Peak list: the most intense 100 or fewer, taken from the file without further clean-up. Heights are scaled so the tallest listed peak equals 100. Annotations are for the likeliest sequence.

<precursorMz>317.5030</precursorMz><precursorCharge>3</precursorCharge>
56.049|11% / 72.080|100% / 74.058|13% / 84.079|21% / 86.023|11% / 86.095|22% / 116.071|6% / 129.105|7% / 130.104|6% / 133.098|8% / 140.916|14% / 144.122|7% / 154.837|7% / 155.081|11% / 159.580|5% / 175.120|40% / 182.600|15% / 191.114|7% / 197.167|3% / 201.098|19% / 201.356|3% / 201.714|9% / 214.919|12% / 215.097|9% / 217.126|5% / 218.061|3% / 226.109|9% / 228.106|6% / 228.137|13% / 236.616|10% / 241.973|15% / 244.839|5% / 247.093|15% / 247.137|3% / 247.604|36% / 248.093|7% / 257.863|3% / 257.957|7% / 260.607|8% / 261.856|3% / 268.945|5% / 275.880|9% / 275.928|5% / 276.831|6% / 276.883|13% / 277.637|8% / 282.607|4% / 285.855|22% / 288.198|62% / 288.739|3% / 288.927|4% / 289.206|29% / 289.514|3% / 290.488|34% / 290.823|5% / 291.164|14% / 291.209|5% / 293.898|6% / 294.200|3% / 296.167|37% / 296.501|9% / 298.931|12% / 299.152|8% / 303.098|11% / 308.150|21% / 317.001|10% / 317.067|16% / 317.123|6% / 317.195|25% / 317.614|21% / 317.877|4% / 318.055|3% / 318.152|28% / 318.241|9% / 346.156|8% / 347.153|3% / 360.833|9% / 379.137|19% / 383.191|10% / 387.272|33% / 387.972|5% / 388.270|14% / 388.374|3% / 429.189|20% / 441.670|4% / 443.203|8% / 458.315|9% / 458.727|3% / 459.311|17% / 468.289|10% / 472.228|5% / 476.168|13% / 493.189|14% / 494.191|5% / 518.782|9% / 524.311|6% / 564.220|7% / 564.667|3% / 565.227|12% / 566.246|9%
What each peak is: y1 +R (175.12), y2 +I (288.20), y3 +V (387.27), y4 +A (458.32), y6^2+ +C[Carbamidomethyl]M[Oxidation] (383.19), b3 +KGC[Carbamidomethyl] (346.16), b4 +M[Oxidation] (493.19), b5 +A (564.22), b4-CH4SO (429.19), b4-NH3 (476.17), parent-CH4SO^3+ (296.17), V immonium (72.08), K-NH3 immonium (84.08), L/I immonium (86.10), parent-CH4SO^3+ isotope (296.50), b4 isotope (494.19)
Peptide call: KGC[Carbamidomethyl]M[Oxidation]AVIR, secure, 99%
Elemental formula: C38H71N13O11S2
Calculated mass: 949.4837 Da
Matched intensity: 33%
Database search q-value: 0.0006
Source protein: Copper-containing nitrite reductase (aniA, I3R6L2)
Protein's organism: Haloferax mediterranei
Neutral mass: 949.487 Da
Order not shown by the fragments: K1-G2

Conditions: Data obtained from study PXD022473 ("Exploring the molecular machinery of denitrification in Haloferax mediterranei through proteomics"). Sample from Haloferax mediterranei ATCC 33500. For digestion, trypsin was used. Precursors were fragmented using CID.